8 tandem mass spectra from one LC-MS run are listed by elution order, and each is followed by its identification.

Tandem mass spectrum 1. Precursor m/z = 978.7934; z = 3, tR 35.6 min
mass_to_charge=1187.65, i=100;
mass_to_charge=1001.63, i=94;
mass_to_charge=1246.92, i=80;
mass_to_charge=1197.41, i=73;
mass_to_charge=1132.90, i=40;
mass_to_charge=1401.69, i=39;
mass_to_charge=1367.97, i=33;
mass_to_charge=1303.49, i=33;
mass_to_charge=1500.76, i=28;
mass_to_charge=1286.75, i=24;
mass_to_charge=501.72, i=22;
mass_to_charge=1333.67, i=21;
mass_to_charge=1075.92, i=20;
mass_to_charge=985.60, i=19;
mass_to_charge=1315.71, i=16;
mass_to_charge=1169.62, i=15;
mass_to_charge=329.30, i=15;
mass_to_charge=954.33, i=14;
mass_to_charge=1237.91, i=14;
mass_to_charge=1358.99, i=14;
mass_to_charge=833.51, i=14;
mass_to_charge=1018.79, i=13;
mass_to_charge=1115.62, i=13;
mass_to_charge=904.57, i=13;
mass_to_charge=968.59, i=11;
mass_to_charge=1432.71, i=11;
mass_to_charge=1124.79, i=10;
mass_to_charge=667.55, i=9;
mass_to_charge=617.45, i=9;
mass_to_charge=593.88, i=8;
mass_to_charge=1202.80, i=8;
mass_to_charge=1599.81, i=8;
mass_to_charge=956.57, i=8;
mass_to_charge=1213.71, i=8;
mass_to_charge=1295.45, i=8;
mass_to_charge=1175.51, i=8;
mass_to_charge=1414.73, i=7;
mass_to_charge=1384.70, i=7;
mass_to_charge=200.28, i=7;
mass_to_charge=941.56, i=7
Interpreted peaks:
y5	617.45
y7 +SE	833.51
y8 +A	904.57
y9 +P	1001.63
y11 +GE	1187.65
y12 +V	1286.75
y13 +D	1401.69
y14 +V	1500.76
y15 +V	1599.81
b9	1115.62
b10++ +A	593.88
b11 +F	1333.67
b11++	667.55
b12 +V	1432.71
y13-NH3	1384.70
b8-H2O	968.59
b11-H2O	1315.71
b12-H2O	1414.73
b10-NH3 or y11-H2O	1169.62
Rank 1: EKEQDENIEAFVVDVGEPASETFHGR via the M+2 peak - very likely
Intensity explained: 50%

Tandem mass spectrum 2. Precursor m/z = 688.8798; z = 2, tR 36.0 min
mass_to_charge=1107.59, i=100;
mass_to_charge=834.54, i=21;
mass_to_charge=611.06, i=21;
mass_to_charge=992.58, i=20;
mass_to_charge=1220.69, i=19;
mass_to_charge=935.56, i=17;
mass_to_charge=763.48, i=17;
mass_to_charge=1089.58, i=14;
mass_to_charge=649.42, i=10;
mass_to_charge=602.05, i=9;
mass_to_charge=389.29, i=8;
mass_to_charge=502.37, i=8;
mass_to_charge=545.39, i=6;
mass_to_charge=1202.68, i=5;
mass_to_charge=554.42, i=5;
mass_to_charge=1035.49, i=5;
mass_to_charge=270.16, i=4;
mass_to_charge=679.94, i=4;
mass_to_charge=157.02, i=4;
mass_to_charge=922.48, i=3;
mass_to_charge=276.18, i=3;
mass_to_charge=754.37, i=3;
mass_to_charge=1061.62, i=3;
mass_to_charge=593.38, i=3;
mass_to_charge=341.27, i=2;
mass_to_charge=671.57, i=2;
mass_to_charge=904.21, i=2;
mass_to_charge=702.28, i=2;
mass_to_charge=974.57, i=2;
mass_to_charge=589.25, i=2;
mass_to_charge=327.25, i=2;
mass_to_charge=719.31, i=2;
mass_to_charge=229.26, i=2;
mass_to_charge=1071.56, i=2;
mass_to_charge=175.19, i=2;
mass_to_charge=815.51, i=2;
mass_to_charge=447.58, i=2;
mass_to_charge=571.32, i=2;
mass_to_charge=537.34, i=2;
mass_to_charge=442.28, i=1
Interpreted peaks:
y1 +R	175.19
y2 +T	276.18
y3 +L	389.29
y4 +I	502.37
y5 +F	649.42
y6 +N	763.48
y7 +A	834.54
y8 +T	935.56
y9 +G	992.58
y10 +N[+0.9840]	1107.59
y10++	554.42
y11 +L	1220.69
y11++	611.06
b3 +GVL	270.16
b5 +N[+0.9840]G	442.28
y9-H2O	974.57
y10-H2O	1089.58
y10-H2O++	545.39
y11-H2O++	602.05
precursor-H2O++	679.94
Rank 1: GVLN[+0.9840]GTANFILTR - near certain
Intensity explained: 85%; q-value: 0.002

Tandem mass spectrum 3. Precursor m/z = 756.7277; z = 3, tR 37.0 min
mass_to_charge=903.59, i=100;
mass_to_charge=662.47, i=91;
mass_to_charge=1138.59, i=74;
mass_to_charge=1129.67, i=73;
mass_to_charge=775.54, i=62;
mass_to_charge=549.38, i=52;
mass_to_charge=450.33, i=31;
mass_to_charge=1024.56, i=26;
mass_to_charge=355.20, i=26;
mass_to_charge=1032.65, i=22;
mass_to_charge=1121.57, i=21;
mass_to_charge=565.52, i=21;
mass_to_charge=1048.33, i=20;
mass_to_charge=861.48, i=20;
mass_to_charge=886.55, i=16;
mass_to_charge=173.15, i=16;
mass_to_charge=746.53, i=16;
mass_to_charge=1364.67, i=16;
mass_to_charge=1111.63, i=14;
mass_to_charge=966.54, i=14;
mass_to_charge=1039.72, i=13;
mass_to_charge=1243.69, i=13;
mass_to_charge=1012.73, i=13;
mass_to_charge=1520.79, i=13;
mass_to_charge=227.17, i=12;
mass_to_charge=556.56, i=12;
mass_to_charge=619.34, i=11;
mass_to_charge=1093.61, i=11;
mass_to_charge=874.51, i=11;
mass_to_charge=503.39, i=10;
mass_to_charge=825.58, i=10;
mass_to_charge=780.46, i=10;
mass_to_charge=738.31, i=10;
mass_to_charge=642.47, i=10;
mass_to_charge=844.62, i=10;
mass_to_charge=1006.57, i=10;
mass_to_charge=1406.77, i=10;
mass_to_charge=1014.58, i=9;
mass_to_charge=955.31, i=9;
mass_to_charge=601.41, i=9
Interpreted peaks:
y4	450.33
y5 +V	549.38
y6 +L	662.47
y7 +I	775.54
y8 +Q	903.59
y9 +E	1032.65
y10 +P	1129.67
y10++	565.52
y11 +N	1243.69
y12 +Y	1406.77
y13 +N	1520.79
y16++ +FLK	955.31
y17++ +D	1012.73
y18++ +A	1048.33
b2 +TA	173.15
b6	619.34
b8 +KN	861.48
b9 +Y	1024.56
b10 +N	1138.59
b12 +PE	1364.67
y8-NH3	886.55
y9-H2O	1014.58
y10-H2O	1111.63
y10-H2O++	556.56
b3-NH3	227.17
b6-H2O	601.41
b9-H2O	1006.57
b10-NH3	1121.57
Rank 1: TAADFLKNYNPEQILVTSSR via the M+1 peak - near certain
Intensity explained: 84%; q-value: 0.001

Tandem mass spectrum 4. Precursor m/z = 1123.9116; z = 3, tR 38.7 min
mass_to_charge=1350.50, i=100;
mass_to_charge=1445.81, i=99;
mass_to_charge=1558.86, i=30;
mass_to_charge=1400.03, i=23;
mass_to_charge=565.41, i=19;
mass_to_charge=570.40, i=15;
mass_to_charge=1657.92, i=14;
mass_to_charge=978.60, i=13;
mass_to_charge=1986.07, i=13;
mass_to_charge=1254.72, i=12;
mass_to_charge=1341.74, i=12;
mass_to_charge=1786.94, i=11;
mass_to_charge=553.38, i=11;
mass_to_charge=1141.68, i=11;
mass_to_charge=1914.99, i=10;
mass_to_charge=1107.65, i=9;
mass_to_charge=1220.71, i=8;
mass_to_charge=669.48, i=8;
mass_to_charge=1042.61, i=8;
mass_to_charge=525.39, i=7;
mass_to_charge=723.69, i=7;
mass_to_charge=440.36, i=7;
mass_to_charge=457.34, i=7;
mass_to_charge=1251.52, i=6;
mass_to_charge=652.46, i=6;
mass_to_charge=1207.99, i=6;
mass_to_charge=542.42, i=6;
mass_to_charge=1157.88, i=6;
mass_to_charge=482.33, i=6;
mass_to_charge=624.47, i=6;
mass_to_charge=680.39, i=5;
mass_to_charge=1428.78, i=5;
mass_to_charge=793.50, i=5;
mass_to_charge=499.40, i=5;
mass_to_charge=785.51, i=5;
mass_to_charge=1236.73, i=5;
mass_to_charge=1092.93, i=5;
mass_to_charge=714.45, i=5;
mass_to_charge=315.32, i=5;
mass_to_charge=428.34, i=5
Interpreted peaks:
y5	565.41
y6 +D	680.39
y7 +I	793.50
y9 +GK	978.60
y10 +E	1107.65
y11 +L	1220.71
y13 +PQ	1445.81
y14 +L	1558.86
y15 +V	1657.92
y16 +E	1786.94
y17 +Q	1914.99
y18 +A	1986.07
y24++	1207.99
y25++ +S	1251.52
y27++ +PT	1350.50
y28++ +V	1400.03
b5	457.34
b6 +I	570.40
b7 +V	669.48
b14	1254.72
y13-NH3	1428.78
b5-NH3	440.36
b6-NH3	553.38
b7-NH3	652.46
b14-H2O	1236.73
a4	315.32
a6	542.42
Rank 1: AAAENIVPTSTGAAGAAQEVLPQLEGKIDGMAMR via the M+2 peak - near certain
Intensity explained: 84%

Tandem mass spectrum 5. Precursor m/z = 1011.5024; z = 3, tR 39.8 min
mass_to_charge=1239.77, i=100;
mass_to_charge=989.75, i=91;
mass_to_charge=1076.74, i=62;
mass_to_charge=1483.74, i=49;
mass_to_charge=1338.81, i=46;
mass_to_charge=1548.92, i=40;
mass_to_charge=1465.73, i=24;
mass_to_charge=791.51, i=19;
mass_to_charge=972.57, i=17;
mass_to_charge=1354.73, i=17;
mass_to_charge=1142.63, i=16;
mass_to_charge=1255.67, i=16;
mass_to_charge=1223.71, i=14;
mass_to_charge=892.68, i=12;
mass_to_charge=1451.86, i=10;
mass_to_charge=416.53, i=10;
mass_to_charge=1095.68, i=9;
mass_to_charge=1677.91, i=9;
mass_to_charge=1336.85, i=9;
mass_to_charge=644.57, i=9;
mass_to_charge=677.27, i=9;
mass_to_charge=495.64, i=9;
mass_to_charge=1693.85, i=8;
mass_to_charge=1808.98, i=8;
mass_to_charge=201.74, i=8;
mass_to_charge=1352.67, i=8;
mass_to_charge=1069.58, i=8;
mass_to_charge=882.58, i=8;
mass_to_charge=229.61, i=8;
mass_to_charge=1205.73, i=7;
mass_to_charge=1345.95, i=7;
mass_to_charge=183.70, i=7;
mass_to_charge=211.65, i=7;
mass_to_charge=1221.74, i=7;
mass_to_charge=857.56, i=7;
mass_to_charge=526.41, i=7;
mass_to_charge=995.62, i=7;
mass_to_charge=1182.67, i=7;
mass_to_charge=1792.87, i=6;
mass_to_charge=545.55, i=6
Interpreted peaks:
y4	416.53
y5 +E	545.55
y6 +V	644.57
y7 +F	791.51
y8 +T	892.68
y9 +P	989.75
y9++	495.64
y10 +S	1076.74
y11 +Y	1239.77
y12 +V	1338.81
y14 +PI	1548.92
y15 +E	1677.91
y16 +M	1808.98
y24++	1345.95
b10	1095.68
b11 +Q	1223.71
b12 +M	1354.73
b13 +E	1483.74
b15 +PI	1693.85
b16 +V	1792.87
y9-NH3	972.57
y11-H2O	1221.74
b11-H2O	1205.73
b13-H2O	1465.73
y24-H2O++ or b12-H2O	1336.85
y13 or y26++	1451.86
Rank 1: EVLGLDAEMHQMEPIVYSPTFVEGAIR via the M+1 peak - near certain
Intensity explained: 83%; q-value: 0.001

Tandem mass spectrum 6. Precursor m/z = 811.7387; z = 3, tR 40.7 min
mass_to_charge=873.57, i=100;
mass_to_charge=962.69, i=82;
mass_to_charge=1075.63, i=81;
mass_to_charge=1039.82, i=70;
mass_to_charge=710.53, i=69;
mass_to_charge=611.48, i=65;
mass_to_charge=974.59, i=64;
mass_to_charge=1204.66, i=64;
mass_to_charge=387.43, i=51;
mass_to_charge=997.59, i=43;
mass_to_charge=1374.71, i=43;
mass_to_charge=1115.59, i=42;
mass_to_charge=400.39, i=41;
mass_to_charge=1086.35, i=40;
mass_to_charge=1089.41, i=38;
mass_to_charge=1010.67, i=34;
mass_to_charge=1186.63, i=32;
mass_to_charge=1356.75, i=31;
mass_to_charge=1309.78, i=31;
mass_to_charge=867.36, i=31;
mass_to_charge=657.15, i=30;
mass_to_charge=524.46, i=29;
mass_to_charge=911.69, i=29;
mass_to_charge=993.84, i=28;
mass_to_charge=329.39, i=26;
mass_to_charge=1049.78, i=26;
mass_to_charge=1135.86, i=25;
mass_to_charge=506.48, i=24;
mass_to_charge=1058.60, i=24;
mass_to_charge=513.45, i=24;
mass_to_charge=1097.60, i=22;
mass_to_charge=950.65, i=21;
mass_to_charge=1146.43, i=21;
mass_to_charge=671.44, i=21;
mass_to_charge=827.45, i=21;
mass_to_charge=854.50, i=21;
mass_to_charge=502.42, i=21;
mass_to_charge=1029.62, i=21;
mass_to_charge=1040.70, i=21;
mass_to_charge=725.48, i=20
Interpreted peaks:
y4	387.43
y5 +H	524.46
y6 +S	611.48
y7 +V	710.53
y8 +Y	873.57
y9 +T	974.59
y10 +T	1075.63
y11 +E	1204.66
y13 +GL	1374.71
b3 +SLQ	329.39
b4 +A	400.39
b5 +L	513.45
b9	1058.60
b10 +G	1115.59
b16++	911.69
y5-H2O	506.48
b7-H2O	725.48
b8-H2O	854.50
b10-H2O	1097.60
Rank 1: SLQALTEEWGLETTYVSHPTGL via the M+1 peak - near certain
Intensity explained: 55%; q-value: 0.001

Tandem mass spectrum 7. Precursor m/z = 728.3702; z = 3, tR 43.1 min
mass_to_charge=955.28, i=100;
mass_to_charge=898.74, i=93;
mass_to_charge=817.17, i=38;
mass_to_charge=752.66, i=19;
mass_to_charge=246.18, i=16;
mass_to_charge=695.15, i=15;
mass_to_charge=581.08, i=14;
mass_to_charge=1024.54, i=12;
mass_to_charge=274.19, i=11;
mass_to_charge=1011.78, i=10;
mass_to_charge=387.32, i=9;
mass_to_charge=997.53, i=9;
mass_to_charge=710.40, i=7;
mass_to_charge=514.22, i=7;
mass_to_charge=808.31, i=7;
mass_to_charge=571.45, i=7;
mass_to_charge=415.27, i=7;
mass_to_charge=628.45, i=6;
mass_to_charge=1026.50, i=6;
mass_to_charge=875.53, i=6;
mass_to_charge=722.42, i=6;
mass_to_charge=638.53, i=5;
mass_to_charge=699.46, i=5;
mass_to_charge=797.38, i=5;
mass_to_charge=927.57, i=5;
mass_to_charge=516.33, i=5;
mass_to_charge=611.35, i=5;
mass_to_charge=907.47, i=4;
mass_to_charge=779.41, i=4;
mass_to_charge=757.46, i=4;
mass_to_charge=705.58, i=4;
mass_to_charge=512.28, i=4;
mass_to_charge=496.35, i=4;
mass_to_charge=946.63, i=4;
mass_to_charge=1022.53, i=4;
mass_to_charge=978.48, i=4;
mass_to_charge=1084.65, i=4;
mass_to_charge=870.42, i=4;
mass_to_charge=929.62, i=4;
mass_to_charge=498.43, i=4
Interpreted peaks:
y7	705.58
y10++ +AVR	516.33
y11++ +E	581.08
y12++ +D	638.53
y13++ +L	695.15
y14++ +D	752.66
y15++ +E	817.17
y16++ +Y	898.74
y18++ +LL	1011.78
b3 +C[+57.0215]LL	387.32
b7	907.47
b8 +D	1022.53
a2	246.18
y2 or b2	274.19
y17++ or b17++	955.28
Rank 1: C[+57.0215]LLYEDLDEAVRGVFGAVR via the M+1 peak - near certain
Intensity explained: 71%; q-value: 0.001

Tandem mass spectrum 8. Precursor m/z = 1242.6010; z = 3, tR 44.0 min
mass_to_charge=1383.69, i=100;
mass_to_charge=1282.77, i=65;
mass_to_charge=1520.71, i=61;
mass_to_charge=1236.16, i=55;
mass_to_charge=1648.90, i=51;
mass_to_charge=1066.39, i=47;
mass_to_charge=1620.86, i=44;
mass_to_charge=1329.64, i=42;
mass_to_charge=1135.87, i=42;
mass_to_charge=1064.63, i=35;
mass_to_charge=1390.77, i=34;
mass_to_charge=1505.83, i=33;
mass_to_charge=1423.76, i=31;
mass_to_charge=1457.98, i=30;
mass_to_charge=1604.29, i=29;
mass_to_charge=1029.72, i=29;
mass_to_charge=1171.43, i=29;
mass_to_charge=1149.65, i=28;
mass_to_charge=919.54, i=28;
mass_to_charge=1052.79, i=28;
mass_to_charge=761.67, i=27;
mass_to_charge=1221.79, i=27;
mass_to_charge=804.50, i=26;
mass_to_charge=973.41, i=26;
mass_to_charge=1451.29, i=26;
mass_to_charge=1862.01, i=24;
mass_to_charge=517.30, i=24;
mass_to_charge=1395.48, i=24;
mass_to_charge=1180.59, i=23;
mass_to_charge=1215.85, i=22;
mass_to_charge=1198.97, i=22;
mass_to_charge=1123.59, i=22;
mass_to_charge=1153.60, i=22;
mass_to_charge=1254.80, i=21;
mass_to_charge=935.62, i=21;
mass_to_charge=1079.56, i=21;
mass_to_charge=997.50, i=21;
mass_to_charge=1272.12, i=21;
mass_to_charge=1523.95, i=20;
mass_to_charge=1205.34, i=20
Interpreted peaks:
y5	517.30
y8 +ATD	804.50
y9 +M	935.62
y10 +E	1064.63
y12 +FA	1282.77
y13 +T	1383.69
y14 +H	1520.71
y15 +Q	1648.90
y19++	1052.79
y25++	1329.64
b8	919.54
b10 +FG	1123.59
b11 +G	1180.59
b13 +PI	1390.77
b14 +D	1505.83
b15 +D	1620.86
b17 +IQ	1862.01
b21++	1171.43
b22++ +T	1221.79
b25++ +FAE	1395.48
b29++	1604.29
b19-H2O++	1029.72
precursor-H2O+++	1236.16
Rank 1: AYAAEREQFGGPIDDIQTIQHTFAEMATDISAAR via the M+2 peak - near certain
Intensity explained: 66%

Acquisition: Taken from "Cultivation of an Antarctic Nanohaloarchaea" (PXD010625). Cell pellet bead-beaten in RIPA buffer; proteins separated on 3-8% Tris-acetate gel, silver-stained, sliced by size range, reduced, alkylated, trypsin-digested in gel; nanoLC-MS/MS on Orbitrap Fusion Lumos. Sample conditions: run type: fraction series; organism: Candidatus Nanohaloarchaeum antarcticus with Halorubrum lacusprofundi (enrichment co-culture); material: cells (whole cell protein extract); extract: SDS-PAGE gel slice, in-gel trypsin digest; fraction: gel slice below 52 kDa. enzyme=trypsin. Acquisition instrument: Orbitrap Fusion Lumos. The fragment scans are low resolution (about ±0.5 m/z).